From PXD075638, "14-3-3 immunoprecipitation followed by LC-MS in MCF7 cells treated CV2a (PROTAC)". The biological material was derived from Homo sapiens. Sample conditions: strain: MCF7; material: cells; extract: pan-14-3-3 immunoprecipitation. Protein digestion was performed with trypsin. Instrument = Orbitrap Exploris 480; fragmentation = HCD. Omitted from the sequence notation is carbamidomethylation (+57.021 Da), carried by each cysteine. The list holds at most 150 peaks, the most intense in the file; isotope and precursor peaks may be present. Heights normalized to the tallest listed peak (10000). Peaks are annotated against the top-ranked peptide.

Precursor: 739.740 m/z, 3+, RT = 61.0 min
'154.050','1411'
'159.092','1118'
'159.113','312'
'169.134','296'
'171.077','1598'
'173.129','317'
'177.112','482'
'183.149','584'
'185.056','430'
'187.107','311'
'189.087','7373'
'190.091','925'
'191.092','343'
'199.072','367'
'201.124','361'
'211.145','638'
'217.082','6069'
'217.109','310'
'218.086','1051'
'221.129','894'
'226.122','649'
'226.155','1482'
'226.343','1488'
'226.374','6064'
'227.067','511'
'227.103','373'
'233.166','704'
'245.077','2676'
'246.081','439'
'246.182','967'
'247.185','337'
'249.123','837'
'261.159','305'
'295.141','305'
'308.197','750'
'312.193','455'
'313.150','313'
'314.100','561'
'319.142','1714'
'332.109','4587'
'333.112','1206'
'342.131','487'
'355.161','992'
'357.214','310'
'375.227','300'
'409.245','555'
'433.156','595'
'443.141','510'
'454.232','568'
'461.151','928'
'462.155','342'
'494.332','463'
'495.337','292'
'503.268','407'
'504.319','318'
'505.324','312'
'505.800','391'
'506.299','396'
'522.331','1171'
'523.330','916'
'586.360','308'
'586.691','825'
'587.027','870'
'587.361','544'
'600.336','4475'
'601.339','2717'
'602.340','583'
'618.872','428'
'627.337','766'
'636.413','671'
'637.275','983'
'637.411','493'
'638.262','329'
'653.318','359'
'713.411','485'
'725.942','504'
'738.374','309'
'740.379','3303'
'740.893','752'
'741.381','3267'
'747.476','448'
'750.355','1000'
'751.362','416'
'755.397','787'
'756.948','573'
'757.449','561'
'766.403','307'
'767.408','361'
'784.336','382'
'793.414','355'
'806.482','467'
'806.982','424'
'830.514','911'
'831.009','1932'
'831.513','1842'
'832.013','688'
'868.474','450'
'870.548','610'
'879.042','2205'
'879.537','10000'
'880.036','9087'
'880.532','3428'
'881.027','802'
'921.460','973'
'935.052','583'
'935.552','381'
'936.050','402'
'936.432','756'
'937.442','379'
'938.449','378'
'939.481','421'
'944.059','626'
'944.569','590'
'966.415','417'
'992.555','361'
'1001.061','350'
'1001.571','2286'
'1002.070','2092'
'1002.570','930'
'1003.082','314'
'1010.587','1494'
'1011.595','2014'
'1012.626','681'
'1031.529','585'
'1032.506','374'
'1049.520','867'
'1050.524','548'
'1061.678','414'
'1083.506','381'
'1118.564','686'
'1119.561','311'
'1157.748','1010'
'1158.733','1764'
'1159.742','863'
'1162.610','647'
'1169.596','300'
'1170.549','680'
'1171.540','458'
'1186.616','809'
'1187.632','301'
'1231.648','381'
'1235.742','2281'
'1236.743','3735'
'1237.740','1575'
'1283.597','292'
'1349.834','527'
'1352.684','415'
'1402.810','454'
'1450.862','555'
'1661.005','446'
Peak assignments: 246.182 = y2; 375.227 = y3; 600.336 = y5; 713.411 = y6; 357.214 = y6 2+; 1010.587 = y9; 505.800 = y9 2+; 1235.742 = y11; 830.514 = y15 2+; 879.042 = y16 2+; 1001.061 = y18 2+; 217.082 = b2; 332.109 = b3; 461.151 = b4; 935.052 = y17-NH3 2+; 992.555 = y18-NH3 2+; 199.072 = b2-H2O; 314.100 = b3-H2O; 443.141 = b4-H2O; 189.087 = a2; 433.156 = a4; 308.197 = internal PPL; 312.193 = internal PLT; 342.131 = internal DEP; 355.161 = internal PQE; 409.245 = internal PPLT; 454.232 = internal PQEV; 522.331 = internal PPLTL; 636.413 = internal PKPSLI; 190.091 = a2 M+1; 218.086 = b2 M+1; 247.185 = y2 M+1; 333.112 = b3 M+1; 462.155 = b4 M+1; 506.299 = y9 2+ M+1; 601.339 = y5 M+1; 602.340 = y5 M+2; 637.411 = internal PKPSLI M+1; 935.552 = y17-NH3 2+ M+1; 936.050 = y17-NH3 2+ M+2
Matches:
- SEDEPPLTLPKPSLIPQEVK, 90%
PTMs: none
Monoisotopic mass: 2216.1940 Da
Explained intensity: 31%
Bond coverage: 10 of 19
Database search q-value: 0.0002
Protein: Ataxin-1 (ATXN1, P54253)
Organism: Homo sapiens
Measured neutral mass: 2216.198 Da